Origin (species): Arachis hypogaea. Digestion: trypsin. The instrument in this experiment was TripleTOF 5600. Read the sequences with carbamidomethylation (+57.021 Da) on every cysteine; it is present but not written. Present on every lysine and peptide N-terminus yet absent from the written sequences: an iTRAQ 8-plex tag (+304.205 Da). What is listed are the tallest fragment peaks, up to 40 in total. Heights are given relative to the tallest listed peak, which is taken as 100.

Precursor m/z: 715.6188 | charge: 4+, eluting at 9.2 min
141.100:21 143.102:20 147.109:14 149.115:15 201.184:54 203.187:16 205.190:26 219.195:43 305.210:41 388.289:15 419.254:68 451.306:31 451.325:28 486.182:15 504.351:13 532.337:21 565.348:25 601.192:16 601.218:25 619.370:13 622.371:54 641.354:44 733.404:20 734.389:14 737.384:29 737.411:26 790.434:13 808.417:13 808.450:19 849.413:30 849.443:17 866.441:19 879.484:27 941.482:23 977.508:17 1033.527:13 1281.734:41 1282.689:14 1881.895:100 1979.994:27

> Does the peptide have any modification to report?
No, nothing to report.

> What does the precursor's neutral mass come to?
It comes to 2858.446 Da, via (m/z − 1.00728) × 4.

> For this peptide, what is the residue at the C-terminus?
Lysine, i.e. K.

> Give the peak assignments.
intact tag: 305.21
b1: 419.25
y1: 451.33
internal PSGED: 486.18
a2: 504.35
b2: 532.34
b3: 619.37
y3: 622.37
b6^2: 641.35
b8^2: 733.40
b4: 734.39
y4: 737.41
y5-18: 790.43
y5: 808.45
b5: 849.41
y6: 879.48
b12^2: 941.48
b6: 1281.73
b12: 1881.90

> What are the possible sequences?
NLSDDKPSGEDDVAADGNK (very strong)

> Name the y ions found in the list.
y1, y3, y4, y5 and y6.

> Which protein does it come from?
Hyaluronan/mRNA-binding protein domain-containing protein (Ahy_A09g041712, A0A445BDJ1), residues 199 to 217.

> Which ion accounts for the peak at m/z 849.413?
That's b5 at m/z 849.413, in other words the first 5 residues (NLSDD), charge 1+.